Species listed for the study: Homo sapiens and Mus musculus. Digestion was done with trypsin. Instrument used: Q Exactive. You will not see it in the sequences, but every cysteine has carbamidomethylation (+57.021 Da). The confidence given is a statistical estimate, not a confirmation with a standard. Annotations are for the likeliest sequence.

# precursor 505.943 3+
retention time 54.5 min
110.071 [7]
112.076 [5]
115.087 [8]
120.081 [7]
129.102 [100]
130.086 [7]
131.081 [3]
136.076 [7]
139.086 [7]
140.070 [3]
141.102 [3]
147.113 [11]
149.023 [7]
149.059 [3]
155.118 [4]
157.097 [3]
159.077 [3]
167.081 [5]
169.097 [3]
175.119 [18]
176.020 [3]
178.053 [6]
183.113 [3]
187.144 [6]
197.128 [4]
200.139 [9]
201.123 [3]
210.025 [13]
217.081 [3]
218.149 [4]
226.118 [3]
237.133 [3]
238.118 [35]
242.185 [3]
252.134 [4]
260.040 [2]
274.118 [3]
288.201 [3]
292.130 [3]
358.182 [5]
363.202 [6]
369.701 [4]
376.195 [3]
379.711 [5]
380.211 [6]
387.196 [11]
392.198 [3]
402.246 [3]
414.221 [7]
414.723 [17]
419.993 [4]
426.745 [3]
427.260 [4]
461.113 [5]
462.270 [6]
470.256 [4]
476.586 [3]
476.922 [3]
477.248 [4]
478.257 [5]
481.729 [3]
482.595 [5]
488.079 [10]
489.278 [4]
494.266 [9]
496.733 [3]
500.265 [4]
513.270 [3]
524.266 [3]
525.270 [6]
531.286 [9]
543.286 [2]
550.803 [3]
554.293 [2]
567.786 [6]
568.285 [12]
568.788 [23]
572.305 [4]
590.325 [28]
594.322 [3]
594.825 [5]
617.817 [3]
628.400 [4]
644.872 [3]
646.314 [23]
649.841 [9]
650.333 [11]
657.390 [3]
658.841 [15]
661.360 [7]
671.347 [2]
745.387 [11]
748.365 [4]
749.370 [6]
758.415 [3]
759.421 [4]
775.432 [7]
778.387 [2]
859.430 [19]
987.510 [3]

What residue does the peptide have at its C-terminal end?
R (arginine).

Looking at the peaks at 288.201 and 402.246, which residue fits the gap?
The peaks are 114.045 apart, matching asparagine (N) with residue mass 114.043.

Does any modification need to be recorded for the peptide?
No, there is none to report.

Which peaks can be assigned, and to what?
m/z 646.314: y5
m/z 859.430: y7
m/z 175.119: y1
m/z 658.841: y11 2+
m/z 745.387: y6
m/z 650.333: y11-NH3 2+
m/z 649.841: y11-H2O 2+
m/z 200.139: b2
m/z 494.266: y8 2+
m/z 531.286: y4
m/z 594.825: y10 2+ 13C
m/z 500.265: parent-NH3 3+
m/z 987.510: y8
m/z 594.322: y10 2+
m/z 657.390: b6
m/z 426.745: b8-H2O 2+
m/z 183.113: b2-NH3
m/z 550.803: y9 2+
m/z 402.246: y3
m/z 288.201: y2
m/z 513.270: y4-H2O
m/z 671.347: b12 2+

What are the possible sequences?
#1 AKESLKNVDENIR	0.99

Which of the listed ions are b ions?
b2, b6 and b12.